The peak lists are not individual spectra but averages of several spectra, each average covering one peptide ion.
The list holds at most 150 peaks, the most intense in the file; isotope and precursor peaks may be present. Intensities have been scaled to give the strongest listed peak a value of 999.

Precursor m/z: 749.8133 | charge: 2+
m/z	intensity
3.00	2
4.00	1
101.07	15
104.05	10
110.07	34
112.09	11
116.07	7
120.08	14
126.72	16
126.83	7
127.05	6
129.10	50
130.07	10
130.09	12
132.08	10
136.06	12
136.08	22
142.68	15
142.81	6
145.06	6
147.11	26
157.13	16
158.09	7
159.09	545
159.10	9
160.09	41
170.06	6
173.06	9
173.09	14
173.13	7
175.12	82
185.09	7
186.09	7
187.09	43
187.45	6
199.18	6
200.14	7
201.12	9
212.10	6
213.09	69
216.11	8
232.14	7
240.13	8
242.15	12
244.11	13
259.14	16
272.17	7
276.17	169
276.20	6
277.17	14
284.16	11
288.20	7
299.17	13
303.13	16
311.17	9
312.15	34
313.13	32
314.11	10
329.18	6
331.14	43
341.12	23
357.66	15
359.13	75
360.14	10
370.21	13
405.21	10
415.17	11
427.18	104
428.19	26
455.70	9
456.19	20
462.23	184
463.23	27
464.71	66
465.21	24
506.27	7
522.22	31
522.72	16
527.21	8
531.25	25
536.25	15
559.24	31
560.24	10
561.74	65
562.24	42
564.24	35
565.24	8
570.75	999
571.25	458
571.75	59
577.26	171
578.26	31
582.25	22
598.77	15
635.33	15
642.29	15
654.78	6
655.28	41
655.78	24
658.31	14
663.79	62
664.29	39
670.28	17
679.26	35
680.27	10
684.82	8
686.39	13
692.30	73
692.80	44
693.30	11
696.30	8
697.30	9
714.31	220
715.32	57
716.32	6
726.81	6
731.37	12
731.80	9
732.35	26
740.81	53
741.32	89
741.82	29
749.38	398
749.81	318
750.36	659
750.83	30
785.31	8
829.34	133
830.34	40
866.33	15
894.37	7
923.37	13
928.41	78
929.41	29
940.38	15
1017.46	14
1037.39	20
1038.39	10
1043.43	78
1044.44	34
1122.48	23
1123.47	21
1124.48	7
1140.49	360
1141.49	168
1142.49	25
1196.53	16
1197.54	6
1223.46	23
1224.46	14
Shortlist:
1. N[Deamidated]GWPDVDHN[Deamidated]GETR: 0.99
Elemental formula: C62H87N19O25
Calculated monoisotopic mass: 1497.6121 Da
Assigned peaks:
* 110.07 = imm H
* 112.09 = imm R-NH3
* 145.06 = a2
* 158.09 = y1-NH3
* 159.09 = imm W
* 160.09 = imm W M+1
* 173.06 = b2
* 175.12 = y1
* 185.09 = internal PD-CO
* 213.09 = internal PD
* 216.11 = internal GW-CO
* 244.11 = internal GW
* 259.14 = y2-NH3
* 276.17 = y2
* 277.17 = y2 M+1
* 312.15 = internal PDV
* 331.14 = a3
* 341.12 = b3-H2O
* 357.66 = y6^2
* 359.13 = b3
* 360.14 = b3 M+1
* 405.21 = y3
* 415.17 = y7^2
* 427.18 = internal PDVD
* 428.19 = a4
* 455.70 = y8-H2O^2
* 456.19 = b4
* 462.23 = y4
* 463.23 = y4 M+1
* 464.71 = y8^2
* 465.21 = y8^2 M+1
* 522.22 = y9^2
* 522.72 = y9^2 M+1
* 559.24 = y5-H2O
* 561.74 = y10-H2O^2
* 562.24 = y10-H2O^2 M+1
* 564.24 = internal PDVDH
* 565.24 = internal PDVDH M+1
* 570.75 = y10^2
* 571.25 = y10^2 M+1
* 571.75 = y10^2 M+2
* 577.26 = y5
* 578.26 = y5 M+1
* 642.29 = a6
* 654.78 = y11-H2O^2
* 655.28 = y11-NH3^2
* 655.78 = y11-NH3^2 M+1
* 663.79 = y11^2
* 664.29 = y11^2 M+1
* 670.28 = b6
* 679.26 = internal PDVDHN[Deamidated]
* 680.27 = internal PDVDHN[Deamidated] M+1
* 692.30 = y12^2
* 692.80 = y12^2 M+1
* 693.30 = y12^2 M+2
* 696.30 = y6-H2O
* 714.31 = y6
* 715.32 = y6 M+1
* 716.32 = y6 M+2
* 740.81 = prec-H2O^2
* 749.81 = prec^2
* 785.31 = b7
* 829.34 = y7
* 830.34 = y7 M+1
* 928.41 = y8
* 929.41 = y8 M+1
* 1037.39 = b9
* 1038.39 = b9 M+1
* 1043.43 = y9
* 1044.44 = y9 M+1
* 1122.48 = y10-H2O
* 1123.47 = y10-NH3
* 1124.48 = y10-NH3 M+1
* 1140.49 = y10
* 1141.49 = y10 M+1
* 1142.49 = y10 M+2
* 1223.46 = b11
* 1224.46 = b11 M+1

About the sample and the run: Origin (species): Escherichia coli. The data were collected using HCD fragmentation.